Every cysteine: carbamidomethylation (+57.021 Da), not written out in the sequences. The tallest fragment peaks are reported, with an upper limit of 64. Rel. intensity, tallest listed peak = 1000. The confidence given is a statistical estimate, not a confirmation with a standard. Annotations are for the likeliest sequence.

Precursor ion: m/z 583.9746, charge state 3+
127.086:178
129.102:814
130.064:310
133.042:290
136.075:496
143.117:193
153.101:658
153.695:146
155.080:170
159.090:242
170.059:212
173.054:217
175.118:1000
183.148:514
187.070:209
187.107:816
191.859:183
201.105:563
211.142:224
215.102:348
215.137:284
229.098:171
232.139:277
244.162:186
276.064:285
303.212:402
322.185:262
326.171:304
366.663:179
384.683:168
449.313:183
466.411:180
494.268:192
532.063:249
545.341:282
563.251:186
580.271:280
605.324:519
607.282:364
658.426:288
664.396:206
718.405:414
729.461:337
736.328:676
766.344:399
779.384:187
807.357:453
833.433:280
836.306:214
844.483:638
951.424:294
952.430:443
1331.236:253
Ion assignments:
175.118  y(1)
303.212  y(2)
545.341  y(4)
658.426  y(5)
729.461  y(6)
844.483  y(7)
607.282  b(5)
736.328  b(6)
807.357  b(7)
779.384  b(14)-H2O^2
Candidates:
  RDSTFEAVDALLEKR - 99%
Molecular formula: C75H124N22O26
Monoisotopic mass: 1748.9057 Da
Share of listed intensity explained: 26%
Backbone bonds with an ion: 9 of 14
Protein's organism: Nitrospira moscoviensis

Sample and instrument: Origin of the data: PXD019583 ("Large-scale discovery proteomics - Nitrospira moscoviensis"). The sample material stems from Nitrospira moscoviensis. Recorded for this sample: run type: fraction series; strain: M-1; genome: NZ_CP011801.1; material: cells; medium: NOB mineral salts medium with nitrite; setting: membrane bioreactor, steady state; extract: soluble protein fraction, high pH reversed-phase fractionated; fraction: high pH fraction 4. Proteins were subjected to digestion with trypsin. Instrument = Q Exactive.